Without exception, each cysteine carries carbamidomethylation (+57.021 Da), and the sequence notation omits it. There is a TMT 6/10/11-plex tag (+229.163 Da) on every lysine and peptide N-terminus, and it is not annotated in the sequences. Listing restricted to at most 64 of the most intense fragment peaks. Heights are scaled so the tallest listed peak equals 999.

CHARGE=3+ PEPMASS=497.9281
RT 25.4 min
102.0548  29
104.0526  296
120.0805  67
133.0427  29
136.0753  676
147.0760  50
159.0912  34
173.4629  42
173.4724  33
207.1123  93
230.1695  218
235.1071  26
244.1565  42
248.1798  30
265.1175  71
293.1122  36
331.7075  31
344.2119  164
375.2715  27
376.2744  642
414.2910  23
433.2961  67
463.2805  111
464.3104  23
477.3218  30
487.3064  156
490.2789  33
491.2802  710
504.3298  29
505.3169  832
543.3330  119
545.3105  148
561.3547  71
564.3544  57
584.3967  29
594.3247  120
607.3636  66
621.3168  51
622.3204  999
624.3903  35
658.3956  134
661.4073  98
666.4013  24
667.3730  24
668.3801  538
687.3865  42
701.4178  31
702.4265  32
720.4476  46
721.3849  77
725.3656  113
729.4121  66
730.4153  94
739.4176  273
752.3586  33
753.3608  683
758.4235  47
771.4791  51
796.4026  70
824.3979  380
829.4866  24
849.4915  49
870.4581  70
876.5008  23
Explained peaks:
m/z 622.32: b3+
m/z 505.32: y2+
m/z 491.28: b2+
m/z 753.36: b4+
m/z 136.08: Imm-Y
m/z 376.27: y1+
m/z 668.38: y3+
m/z 824.40: b5+
m/z 104.05: Imm-M
m/z 739.42: y4+
m/z 230.17: cleaved tag
m/z 344.21: b1+
m/z 487.31: y2-H2O+
m/z 594.32: a3+
m/z 725.37: a4+
m/z 463.28: a2+
m/z 207.11: AY-CO internal
m/z 265.12: YE-CO internal
m/z 870.46: y5+
m/z 796.40: a5+
m/z 120.08: Imm-F
m/z 244.16: y2-H2O++
m/z 293.11: YE internal
m/z 102.05: Imm-E
m/z 235.11: AY internal
Putative IDs:
#1 NFMMAYEK 99%
Modified residues: only the fixed ones; Formula: C62[13C]8H108N12[15N]2O17S2; Precursor error: -2.9 ppm; Intensity explained: 79%; Bond coverage: 7 of 7; Source protein: Protein PBDC1 homolog (CTHT_0018130, G0S2Q9); Protein positions: 89-96; Species: Chaetomium thermophilum; Neutral mass: 1490.762 Da; Residues whose order the peaks leave open: none

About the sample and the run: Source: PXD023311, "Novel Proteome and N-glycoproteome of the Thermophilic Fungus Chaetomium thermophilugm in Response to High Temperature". The biological source of the sample is Thermochaetoides thermophila. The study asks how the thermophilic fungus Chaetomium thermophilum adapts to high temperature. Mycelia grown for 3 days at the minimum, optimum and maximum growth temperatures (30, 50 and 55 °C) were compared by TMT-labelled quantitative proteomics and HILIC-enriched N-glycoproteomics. Sample conditions: strain: CGMCC 3.17990; material: mycelium; medium: CCM medium; time: 3 days growth; temperature: 30, 50 and 55 °C mixed in one TMT set; fraction: 14. Digestion of the proteins employed trypsin. Spectra were acquired by HCD fragmentation; the instrument was Q Exactive Plus.